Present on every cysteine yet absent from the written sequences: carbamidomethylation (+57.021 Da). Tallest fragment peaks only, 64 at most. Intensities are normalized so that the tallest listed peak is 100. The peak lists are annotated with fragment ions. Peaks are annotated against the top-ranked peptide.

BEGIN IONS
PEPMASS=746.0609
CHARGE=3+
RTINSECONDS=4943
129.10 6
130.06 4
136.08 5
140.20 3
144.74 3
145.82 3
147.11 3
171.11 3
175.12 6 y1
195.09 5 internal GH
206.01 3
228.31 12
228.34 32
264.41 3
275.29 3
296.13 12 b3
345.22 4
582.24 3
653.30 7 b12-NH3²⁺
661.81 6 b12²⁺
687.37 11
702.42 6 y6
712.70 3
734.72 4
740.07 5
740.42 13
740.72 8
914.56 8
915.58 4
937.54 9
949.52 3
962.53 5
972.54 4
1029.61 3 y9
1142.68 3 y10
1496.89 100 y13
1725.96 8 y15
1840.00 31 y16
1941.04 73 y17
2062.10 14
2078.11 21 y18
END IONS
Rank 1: TGHTNNDPTRLDVLATLLER (confidence 99%)
PTMs: none
Monoisotopic mass: 2235.1608 Da
Error: +0.1 ppm
Share of listed intensity explained: 61%
Cleavages seen: 10 of 19
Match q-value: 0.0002
Taxon: Kingella kingae
Precursor neutral mass: 2235.161 Da

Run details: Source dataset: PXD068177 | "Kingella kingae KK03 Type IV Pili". Organism(s): Kingella kingae PYKK081. Proteomic identification of proteins in purified type IV pili from wild-type Kingella kingae strain KK03, used to find the minor pilins that make up the pilus. A single pilus preparation was analysed; the rest of the study used genetics, adherence, motility and transformation assays. Experimental condition: strain: KK03; genotype: wild type; material: purified type IV pili; medium: chocolate agar. Protein cleavage by trypsin. The data come from Orbitrap Exploris 480.